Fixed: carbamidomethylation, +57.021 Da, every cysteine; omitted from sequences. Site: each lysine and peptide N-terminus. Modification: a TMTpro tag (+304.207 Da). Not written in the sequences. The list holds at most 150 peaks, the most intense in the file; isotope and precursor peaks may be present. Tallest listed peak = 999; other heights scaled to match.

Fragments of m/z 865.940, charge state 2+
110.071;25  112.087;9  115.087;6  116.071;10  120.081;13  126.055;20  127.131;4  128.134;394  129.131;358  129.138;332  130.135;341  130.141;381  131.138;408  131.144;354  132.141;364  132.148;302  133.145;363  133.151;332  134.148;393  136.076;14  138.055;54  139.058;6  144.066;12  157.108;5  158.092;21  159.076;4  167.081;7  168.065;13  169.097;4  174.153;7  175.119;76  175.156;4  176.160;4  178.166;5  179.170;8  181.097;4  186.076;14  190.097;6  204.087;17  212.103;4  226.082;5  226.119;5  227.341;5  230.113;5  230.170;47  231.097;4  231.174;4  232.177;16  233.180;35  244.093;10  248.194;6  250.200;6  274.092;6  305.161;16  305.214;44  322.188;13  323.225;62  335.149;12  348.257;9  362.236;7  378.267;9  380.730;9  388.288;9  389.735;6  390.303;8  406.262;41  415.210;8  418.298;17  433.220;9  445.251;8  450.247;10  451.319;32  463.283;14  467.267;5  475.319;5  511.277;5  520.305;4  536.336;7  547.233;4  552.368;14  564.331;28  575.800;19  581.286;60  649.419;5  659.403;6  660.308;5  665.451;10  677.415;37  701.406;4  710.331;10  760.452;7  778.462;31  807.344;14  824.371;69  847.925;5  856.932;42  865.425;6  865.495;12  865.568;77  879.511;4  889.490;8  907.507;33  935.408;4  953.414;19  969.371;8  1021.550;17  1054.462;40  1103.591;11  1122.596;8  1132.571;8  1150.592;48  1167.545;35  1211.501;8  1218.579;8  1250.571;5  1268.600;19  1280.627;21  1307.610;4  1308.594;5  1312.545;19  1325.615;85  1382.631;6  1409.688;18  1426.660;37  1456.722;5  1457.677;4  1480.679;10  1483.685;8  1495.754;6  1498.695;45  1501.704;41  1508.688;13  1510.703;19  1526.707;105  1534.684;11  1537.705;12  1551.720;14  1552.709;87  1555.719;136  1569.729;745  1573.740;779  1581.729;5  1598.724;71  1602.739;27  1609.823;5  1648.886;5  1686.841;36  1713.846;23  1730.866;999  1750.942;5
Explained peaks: 175.119 = y1 +R, 322.188 = y2 +F, 450.247 = y3 +Q, 581.286 = y4 +M, 710.331 = y5 +E, 824.371 = y6 +N, 953.414 = y7 +E, 1054.462 = y8 +T, 1167.545 = y9 +L, 1268.600 = y10 +T, 1325.615 = y11 +G, 406.262 = b1 +T, 463.283 = b2 +G, 564.331 = b3 +T, 677.415 = b4 +L, 778.462 = b5 +T, 907.507 = b6 +E, 1021.550 = b7 +N, 1150.592 = b8 +E, 1409.688 = b10 +MQ, 157.108 = y1-H2O, 158.092 = y1-NH3, 305.161 = y2-NH3, 433.220 = y3-NH3, 807.344 = y6-NH3, 935.408 = y7-H2O, 1307.610 = y11-H2O, 1308.594 = y11-NH3, 659.403 = b4-H2O, 760.452 = b5-H2O, 889.490 = b6-H2O, 1132.571 = b8-H2O, 378.267 = a1, 536.336 = a3, 649.419 = a4, 879.511 = a6, 1122.596 = a8, 856.932 = prec-H2O^2+, 1730.866 = prec, 112.087 = R-NH3 immonium, 120.081 = F immonium, 305.214 = intact tag, 127.131 = reporter ion, 128.134 = reporter ion, 129.131 = reporter ion, 129.138 = reporter ion, 130.135 = reporter ion, 130.141 = reporter ion, 131.138 = reporter ion, 131.144 = reporter ion, 132.141 = reporter ion, 132.148 = reporter ion, 133.145 = reporter ion, 133.151 = reporter ion, 134.148 = reporter ion
Suggested sequence: TGTLTENEMQFR
Probability: 0.99
Could also be: none found
PTMs: only the fixed ones
Chemical formula: C67[13C]7H120N18[15N]2O25S
Intensity explained: 67%
Backbone bonds with an ion: 11 of 11
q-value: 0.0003
Species: Rattus norvegicus

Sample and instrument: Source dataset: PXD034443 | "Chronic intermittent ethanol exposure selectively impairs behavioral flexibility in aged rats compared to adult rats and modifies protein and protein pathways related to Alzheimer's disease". Source organism: Rattus norvegicus. Proteins were subjected to digestion with trypsin. Instrument | Q Exactive HF.